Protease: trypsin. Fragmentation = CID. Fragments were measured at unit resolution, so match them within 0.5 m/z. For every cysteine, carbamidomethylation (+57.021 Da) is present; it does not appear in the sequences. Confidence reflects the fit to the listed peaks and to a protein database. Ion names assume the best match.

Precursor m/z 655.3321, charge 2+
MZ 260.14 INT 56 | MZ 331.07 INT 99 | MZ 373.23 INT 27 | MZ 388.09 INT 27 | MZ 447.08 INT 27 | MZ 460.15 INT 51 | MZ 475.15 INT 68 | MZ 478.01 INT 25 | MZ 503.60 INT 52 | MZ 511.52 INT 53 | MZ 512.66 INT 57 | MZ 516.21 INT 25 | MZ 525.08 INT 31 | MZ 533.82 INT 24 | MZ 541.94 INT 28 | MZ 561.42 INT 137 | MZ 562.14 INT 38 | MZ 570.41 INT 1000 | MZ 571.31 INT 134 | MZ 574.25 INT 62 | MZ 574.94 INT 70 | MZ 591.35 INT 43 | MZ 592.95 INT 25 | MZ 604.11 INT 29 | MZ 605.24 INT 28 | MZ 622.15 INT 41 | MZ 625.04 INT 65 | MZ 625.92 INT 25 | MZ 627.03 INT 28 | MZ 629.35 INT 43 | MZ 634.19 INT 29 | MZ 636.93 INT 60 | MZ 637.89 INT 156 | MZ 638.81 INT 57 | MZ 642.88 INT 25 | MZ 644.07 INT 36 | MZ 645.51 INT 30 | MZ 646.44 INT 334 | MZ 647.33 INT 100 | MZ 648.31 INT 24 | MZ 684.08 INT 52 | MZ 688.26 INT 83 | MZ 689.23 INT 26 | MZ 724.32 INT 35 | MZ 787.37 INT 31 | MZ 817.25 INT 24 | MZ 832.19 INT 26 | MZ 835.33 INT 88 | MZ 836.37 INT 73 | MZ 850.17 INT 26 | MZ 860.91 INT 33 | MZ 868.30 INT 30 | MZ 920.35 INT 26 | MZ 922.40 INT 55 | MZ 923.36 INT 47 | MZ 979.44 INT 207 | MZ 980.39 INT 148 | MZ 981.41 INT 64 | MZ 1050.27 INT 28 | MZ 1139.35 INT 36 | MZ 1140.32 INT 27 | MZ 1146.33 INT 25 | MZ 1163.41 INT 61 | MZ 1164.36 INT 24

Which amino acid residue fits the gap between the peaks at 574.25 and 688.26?
It works out to 114.01, which fits asparagine (N) (residue mass 114.04).

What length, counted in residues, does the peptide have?
12 residues.

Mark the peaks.
260.14 -> y2 +LK, 373.23 -> y3 +I, 460.15 -> y4 +S, 574.25 -> y5 +N, 688.26 -> y6 +N, 835.33 -> y7 +F, 922.40 -> y8 +S, 979.44 -> y9 +G, 570.41 -> y10++ +C, 331.07 -> b3 +GLC, 388.09 -> b4 +G, 475.15 -> b5 +S, 622.15 -> b6 +F, 850.17 -> b8 +NN, 1163.41 -> b11 +SIL, 561.42 -> y10-H2O++, 604.11 -> b6-H2O, 832.19 -> b8-H2O, 920.35 -> b9-NH3, 447.08 -> a5, 646.44 -> precursor-H2O++, 689.23 -> y6 13C, 980.39 -> y9 13C, 1164.36 -> b11 13C

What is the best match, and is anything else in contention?
GLCGSFNNSILK
Confidence in the match: 99%

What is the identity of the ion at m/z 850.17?
The m/z 850.17 peak is b8, meaning the first 8 residues (GLCGSFNN), charge 1+.

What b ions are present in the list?
b3, b4, b5, b6, b8 and b11.

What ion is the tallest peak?
m/z 570.41 is assigned as y10++, that is, the last 10 residues (CGSFNNSILK), charge 2+.